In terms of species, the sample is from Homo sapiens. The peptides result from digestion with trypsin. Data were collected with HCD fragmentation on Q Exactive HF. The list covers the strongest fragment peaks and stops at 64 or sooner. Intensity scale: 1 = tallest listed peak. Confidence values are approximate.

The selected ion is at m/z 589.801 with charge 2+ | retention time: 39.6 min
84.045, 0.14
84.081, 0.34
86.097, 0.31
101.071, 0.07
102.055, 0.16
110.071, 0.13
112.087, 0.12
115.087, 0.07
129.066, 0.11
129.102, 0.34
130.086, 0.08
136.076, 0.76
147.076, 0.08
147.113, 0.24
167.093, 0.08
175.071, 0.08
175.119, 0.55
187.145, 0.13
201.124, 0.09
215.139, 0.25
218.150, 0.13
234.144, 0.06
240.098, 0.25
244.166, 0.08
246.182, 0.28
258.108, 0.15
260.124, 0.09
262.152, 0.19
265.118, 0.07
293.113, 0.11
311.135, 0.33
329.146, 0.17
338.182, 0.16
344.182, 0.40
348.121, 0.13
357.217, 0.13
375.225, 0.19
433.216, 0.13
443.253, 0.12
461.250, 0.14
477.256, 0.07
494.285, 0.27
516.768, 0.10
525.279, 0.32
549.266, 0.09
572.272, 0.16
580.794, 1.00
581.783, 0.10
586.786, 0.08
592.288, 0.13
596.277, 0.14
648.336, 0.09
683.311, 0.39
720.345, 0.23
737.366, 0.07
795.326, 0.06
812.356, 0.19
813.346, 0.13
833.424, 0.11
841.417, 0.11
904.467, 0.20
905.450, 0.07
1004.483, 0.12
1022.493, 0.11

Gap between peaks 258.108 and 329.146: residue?
The step is 71.038; alanine (A) has residue mass 71.037 and matches it.

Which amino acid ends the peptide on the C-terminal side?
R (arginine).

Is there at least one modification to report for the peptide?
Modifications to report: none.

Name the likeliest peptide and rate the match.
EQALQDYRR
ID confidence: 90%
Alternatives: EQALQDRYR (10%)
These differ by one swap of neighbours.

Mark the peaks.
imm E-H2O (84.045); imm L/I (86.097); imm Q (101.071); a1 (102.055); imm R-NH3 (112.087); imm Y (136.076); y1 (175.119); b2-H2O (240.098); b2 (258.108); b3-H2O (311.135); b3 (329.146); y7 2+ (461.250); y3-NH3 (477.256); y3 (494.285); y8-NH3 2+ (516.768); y8 2+ (525.279); p-H2O 2+ (580.794); y4-NH3 (592.288); y5-NH3 (720.345); y5 (737.366); y6-NH3 (833.424); y7-NH3 (904.467); b8 (1004.483)

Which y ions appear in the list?
y1, y3, y5, y7 and y8.